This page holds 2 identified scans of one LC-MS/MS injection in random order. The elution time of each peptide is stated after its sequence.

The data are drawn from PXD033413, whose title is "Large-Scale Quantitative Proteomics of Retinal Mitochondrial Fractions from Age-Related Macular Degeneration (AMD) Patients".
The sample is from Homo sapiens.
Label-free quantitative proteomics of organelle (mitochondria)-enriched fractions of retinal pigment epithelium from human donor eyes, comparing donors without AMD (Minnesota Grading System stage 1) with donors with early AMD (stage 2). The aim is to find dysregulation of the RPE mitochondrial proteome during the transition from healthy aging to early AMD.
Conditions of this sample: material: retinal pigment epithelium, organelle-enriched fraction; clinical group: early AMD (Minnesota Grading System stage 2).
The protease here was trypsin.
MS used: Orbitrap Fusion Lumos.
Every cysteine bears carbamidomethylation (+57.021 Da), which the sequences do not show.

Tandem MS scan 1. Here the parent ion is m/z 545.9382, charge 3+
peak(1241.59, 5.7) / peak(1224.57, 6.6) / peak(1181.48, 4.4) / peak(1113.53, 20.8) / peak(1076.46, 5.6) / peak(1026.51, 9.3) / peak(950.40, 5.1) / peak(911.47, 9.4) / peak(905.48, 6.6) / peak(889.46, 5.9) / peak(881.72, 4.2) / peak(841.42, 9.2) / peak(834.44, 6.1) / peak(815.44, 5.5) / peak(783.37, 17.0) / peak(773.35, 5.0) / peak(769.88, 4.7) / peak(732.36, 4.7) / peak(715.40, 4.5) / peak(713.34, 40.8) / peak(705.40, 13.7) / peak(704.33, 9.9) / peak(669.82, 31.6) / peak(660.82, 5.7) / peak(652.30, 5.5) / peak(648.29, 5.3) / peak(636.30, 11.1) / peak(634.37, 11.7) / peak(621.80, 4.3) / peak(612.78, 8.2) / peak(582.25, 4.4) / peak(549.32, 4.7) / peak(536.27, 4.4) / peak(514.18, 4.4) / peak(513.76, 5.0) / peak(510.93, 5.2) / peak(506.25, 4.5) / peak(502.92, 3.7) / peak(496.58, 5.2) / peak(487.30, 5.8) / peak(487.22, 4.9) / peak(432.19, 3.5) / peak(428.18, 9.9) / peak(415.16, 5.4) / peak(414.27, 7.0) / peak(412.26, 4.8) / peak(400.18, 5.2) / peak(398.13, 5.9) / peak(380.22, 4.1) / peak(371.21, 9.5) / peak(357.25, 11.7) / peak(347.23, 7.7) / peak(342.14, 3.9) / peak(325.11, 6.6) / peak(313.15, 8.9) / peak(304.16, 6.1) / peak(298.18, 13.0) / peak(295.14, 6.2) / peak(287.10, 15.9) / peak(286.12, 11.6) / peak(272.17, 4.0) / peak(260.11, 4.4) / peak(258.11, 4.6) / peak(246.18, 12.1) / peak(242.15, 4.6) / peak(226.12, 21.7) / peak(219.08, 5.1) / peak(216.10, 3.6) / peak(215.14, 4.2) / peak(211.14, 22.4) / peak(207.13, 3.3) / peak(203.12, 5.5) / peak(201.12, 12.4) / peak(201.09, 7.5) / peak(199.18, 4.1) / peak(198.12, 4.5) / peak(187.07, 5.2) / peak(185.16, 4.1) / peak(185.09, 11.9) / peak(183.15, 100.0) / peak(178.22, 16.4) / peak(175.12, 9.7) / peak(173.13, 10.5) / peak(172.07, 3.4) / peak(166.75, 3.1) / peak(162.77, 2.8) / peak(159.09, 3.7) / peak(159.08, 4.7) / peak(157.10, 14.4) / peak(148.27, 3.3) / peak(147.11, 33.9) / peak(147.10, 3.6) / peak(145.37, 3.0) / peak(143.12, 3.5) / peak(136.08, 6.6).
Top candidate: PISPQSDKFCETVK
Confidence in the match: near certain, 99%
Annotation:
147.11 y1+
157.10 int SP-CO
173.13 int IS-CO
183.15 a2+
185.09 int SP
198.12 int PQ-CO
201.12 int IS
211.14 b2+
216.10 int QS
226.12 int PQ
246.18 y2+
295.14 int SPQ-H2O
298.18 b3+
313.15 int SPQ
347.23 y3+
400.18 int SPQS
428.18 int PQSD
612.78 y10-NH3++
636.30 y5+
660.82 y11-H2O++
669.82 y11++
704.33 y12-H2O++
713.34 y12++
769.88 y13++
783.37 y6+
911.47 y7+
1026.51 y8+
1113.53 y9+
1224.57 y10-NH3+
1241.59 y10+
RT (min): 47.2

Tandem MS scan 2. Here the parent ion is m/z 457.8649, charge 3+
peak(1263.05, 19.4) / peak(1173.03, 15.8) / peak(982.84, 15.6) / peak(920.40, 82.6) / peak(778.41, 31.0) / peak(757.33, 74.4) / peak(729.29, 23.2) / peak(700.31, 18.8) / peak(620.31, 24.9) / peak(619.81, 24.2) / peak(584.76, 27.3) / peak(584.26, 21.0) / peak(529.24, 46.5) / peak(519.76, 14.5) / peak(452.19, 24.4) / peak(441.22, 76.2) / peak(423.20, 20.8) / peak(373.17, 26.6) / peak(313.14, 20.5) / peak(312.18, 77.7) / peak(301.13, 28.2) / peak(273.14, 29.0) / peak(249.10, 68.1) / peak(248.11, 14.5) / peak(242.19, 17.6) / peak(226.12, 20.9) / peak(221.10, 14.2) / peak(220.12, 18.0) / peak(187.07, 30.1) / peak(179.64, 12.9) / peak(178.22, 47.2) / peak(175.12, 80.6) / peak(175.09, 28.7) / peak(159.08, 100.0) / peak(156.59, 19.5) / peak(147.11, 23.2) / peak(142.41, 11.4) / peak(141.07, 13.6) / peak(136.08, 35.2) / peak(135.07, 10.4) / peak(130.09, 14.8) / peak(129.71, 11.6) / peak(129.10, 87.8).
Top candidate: DAQHYGGW[Oxidation]EHR
Confidence in the match: very likely, 90%
Annotation:
136.08 imm(Y)
156.59 y2++
159.08 a2+
175.12 y1+
187.07 b2+
273.14 int HY-CO
301.13 int HY
312.18 y2+
313.14 y4-H2O++
423.20 y3-H2O+
441.22 y3+
452.19 b4+
529.24 y8++
584.26 y9-H2O++
584.76 y9-NH3++
700.31 y5+
729.29 b7+
757.33 y6+
920.40 y7+
RT (min): 20.1